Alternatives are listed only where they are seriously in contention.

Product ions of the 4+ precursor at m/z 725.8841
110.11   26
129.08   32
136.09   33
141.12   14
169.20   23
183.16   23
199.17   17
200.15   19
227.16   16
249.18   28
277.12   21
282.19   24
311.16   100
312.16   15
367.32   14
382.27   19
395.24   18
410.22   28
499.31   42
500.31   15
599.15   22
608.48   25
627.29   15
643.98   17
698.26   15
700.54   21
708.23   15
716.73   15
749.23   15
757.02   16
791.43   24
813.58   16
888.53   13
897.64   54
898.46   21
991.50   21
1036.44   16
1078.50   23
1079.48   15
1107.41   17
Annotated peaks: 499.31 -> y4+, 791.43 -> y6+ +YE, 991.50 -> y8+ +TV, 1078.50 -> y9+ +S, 643.98 -> y11++ +AH, 700.54 -> y12++ +I, 757.02 -> y13++ +I, 813.58 -> y14++ +L, 897.64 -> y16++ +PA, 749.23 -> y20+++, 183.16 -> b2+ +[Gln->pyro-Glu]-QA, 311.16 -> b3+ +Q, 410.22 -> b4+ +V, 1036.44 -> b9+, 1107.41 -> b10+ +A, 129.08 -> y1-H2O+, 888.53 -> y16-H2O++, 608.48 -> y10++ or b17+++, 110.11 -> immonium H, 136.09 -> immonium Y, 500.31 -> y4+ isotope
Call: [Gln->pyro-Glu]-QAQVVM[Oxidation]HDQAPALIIAHSTVYEPVRK (prob. 0.99)
Chemical formula: C129H206N36O38S
Calculated mass: 2899.5014 Da
Precursor error: +2.0 ppm
Matched intensity: 62%
Bond coverage: 14 of 25
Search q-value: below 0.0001
Observed mass: 2899.507 Da

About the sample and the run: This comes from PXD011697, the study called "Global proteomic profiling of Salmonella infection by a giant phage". Organism: Salmonella phage SPN3US. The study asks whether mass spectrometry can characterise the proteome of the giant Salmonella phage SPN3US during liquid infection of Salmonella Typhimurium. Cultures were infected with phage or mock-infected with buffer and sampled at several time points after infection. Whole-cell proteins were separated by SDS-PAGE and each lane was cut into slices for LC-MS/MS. The proteins were cleaved with trypsin. MS used: Orbitrap Fusion Lumos. Low-resolution MS/MS; allow 0.5 m/z on fragment masses.